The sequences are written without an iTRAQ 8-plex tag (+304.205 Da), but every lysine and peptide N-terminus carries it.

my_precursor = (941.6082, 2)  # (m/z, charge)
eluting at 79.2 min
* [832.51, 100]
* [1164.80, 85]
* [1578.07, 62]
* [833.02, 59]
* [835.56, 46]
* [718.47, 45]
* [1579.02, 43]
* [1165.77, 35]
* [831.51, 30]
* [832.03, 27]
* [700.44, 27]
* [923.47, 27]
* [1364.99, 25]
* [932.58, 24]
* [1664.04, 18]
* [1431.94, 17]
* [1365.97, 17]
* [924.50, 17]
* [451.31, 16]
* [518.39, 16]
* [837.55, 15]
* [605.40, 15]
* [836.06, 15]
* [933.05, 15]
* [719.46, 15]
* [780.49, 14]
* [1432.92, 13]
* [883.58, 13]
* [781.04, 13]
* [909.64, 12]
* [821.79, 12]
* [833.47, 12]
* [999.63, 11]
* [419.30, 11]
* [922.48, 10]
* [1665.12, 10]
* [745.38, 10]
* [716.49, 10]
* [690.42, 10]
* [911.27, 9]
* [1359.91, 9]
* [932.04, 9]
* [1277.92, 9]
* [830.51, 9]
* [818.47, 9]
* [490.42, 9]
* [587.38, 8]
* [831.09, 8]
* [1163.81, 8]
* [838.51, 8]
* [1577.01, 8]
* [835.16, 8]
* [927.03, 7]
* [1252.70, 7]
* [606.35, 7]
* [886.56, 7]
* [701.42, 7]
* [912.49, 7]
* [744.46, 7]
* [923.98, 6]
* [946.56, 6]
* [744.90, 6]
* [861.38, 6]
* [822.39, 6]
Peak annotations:
y1	451.31
y2	883.58
y5	1164.80
y6	1277.92
y7	1364.99
b2	419.30
b3	518.39
b4	605.40
b5	718.47
b7	886.56
b8	999.63
b9	1431.94
b9++	716.49
b4-H2O	587.38
b5-H2O	700.44
a3	490.42
precursor-H2O++	932.58
b4 iso1	606.35
b5-H2O iso1	701.42
b5 iso1	719.46
y5 iso1	1165.77
y7 iso1	1365.97
b9 iso1	1432.92
Matches: {"GGVSLPALKK": "secure, 99%"}
Molecular formula: C65[13C]21H152N21[15N]3O21
Calculated mass: 1881.2179 Da
Mass error: -8.5 ppm
Backbone bonds with an ion: 7 of 9
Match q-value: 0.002
Protein match: Histone H1.5 (H1-5, D3ZBN0)
Taxon: Rattus norvegicus
Stretches of unproven order: G1-G2, P6-A7

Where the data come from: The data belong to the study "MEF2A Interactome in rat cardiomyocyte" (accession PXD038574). Organism of origin: Rattus norvegicus. Recorded for this sample: strain: Sprague Dawley; material: primary neonatal cardiomyocytes; treatment: anti-Flag immunoprecipitation; medium: DMEM/F12 with 10% fetal bovine serum; mixed conditions: 3 Flag-MEF2A transfected and 3 non-transfected control IPs. The protease here was trypsin. Acquisition: CID on Orbitrap Fusion. Fragment m/z values are accurate only to about 0.5.